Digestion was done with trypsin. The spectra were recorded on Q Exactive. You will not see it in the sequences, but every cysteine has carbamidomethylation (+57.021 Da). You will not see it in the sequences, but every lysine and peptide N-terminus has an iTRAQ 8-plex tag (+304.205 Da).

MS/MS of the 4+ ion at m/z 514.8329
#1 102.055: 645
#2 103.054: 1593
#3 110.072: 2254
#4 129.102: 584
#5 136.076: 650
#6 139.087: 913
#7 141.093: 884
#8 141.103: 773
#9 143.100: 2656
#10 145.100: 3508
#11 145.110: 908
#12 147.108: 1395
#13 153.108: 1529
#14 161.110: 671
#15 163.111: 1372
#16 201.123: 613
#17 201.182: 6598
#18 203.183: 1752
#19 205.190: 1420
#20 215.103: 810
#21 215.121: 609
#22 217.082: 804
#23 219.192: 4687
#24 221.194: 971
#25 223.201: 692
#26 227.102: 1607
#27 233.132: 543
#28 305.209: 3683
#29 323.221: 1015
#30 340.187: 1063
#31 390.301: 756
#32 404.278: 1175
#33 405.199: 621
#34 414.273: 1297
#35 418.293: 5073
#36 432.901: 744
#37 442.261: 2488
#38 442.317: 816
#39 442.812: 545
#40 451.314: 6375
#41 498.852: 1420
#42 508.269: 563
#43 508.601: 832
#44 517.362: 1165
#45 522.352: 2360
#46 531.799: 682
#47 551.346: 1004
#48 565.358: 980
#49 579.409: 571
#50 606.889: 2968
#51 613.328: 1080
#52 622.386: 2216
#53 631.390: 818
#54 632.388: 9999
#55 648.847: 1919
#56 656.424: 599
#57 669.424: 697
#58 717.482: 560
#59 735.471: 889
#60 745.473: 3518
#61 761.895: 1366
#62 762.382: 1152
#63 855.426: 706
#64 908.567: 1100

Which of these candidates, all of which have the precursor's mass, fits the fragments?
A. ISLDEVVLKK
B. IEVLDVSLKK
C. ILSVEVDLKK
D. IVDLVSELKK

IVDLVSELKK, option D.

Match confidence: confident
Ions assigned:
- E immonium, 102.055
- tag ion, 305.209
- a1, 390.301
- b1, 418.293
- y1, 451.314
- y3++, 498.852
- b2, 517.362
- y5++, 606.889
- b3, 632.388
- y6++, 656.424
- a4, 717.482
- b4, 745.473